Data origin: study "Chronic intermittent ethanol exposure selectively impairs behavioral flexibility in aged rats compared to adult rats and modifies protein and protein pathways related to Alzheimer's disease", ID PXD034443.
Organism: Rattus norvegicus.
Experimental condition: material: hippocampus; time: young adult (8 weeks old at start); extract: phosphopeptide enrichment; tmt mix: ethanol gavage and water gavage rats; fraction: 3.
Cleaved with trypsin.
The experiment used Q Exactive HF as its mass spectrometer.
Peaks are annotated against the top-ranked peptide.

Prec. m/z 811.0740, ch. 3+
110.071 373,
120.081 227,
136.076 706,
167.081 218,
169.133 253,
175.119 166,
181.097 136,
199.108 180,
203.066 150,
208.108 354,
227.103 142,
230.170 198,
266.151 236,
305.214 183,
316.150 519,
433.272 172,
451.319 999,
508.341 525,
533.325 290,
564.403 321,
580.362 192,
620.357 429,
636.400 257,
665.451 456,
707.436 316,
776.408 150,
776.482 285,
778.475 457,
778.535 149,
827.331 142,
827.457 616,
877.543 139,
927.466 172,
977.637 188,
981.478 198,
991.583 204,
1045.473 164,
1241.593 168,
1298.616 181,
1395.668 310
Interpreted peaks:
451.319 → y1 +K(+304.21)
508.341 → y2 +G
636.400 → y3 +Q
707.436 → y4 +A
778.475 → y5 +A
877.543 → y6 +V
991.583 → y7 +N
927.466 → y14^2+
203.066 → b2 +SD
316.150 → b3 +I
110.071 → immonium H
136.076 → immonium Y
305.214 → intact tag
Proposed peptides:
#1 SDIYVC(+57.02)MISYAHNVAAQGK(+304.21), probability 0.99
Chemical formula: C100[13C]7H168N26[15N]2O32S2
Precursor error: +0.2 ppm
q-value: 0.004
Protein match: Rab GDP dissociation inhibitor alpha (Gdi1, P50398)
Position in protein: 330-348
Precursor neutral mass: 2430.200 Da
Residues the ladder does not order: S1-D2, Y4-V5, C6-H12